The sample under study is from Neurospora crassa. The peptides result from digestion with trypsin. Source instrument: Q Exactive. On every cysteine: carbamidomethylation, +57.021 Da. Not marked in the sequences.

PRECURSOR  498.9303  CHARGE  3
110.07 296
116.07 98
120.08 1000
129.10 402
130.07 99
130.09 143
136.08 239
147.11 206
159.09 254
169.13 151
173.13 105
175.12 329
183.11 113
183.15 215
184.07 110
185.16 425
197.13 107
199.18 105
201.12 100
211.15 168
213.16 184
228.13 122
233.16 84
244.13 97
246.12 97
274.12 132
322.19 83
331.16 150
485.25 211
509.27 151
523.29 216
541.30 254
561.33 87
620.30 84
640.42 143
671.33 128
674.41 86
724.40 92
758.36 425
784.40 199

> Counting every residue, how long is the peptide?
A total of 12 residues.

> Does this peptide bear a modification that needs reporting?
No, none.

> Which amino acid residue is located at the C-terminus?
R = arginine.

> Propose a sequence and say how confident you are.
KDPLSPVSWYFR
Certainty: very strong, 99%
Not ruled out: none

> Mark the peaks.
imm(F) (120.08), y_5 (758.36), y_1 (175.12), b_5 (541.30), imm(W) (159.09), imm(Y) (136.08), b_5-H2O (523.29), internal-PL-CO (183.15), y_3 (485.25), internal-PL (211.15), internal-PV-CO (169.13), internal-SW (274.12), y_4 (671.33), internal-LS-H2O (183.11), internal-PV (197.13), internal-LS-CO (173.13), internal-LS (201.12), b_2 (244.13), internal-SW-CO (246.12), y_2 (322.19)

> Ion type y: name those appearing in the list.
y1, y2, y3, y4 and y5.